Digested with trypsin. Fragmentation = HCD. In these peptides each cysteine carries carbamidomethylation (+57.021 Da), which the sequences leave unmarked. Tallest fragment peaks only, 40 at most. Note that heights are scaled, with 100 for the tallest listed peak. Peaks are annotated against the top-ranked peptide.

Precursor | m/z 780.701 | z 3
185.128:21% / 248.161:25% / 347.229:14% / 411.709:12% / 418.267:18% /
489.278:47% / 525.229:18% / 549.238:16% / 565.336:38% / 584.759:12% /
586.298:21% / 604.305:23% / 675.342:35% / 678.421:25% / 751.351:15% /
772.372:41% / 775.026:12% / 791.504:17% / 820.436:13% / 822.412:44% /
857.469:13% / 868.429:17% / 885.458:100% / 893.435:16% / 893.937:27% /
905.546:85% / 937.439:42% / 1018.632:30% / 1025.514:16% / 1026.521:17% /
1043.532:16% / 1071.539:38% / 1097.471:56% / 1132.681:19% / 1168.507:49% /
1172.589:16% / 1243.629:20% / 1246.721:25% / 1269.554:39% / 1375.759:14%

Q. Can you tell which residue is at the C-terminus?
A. The residue is lysine (K).

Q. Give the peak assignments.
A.
411.709: y7 2+
489.278: y4
549.238: y9 2+
584.759: y10 2+
586.298: b5
604.305: y5
675.342: y6
772.372: b6
775.026: p-NH3 3+
822.412: y7
857.469: a7
868.429: b7-NH3
885.458: b7
937.439: y8
1071.539: b8
1097.471: y9
1168.507: y10
1172.589: b9
1243.629: b10
1269.554: y11

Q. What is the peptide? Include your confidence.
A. [+43.0058]-GTERVWLWTACDFADGERK, almost certain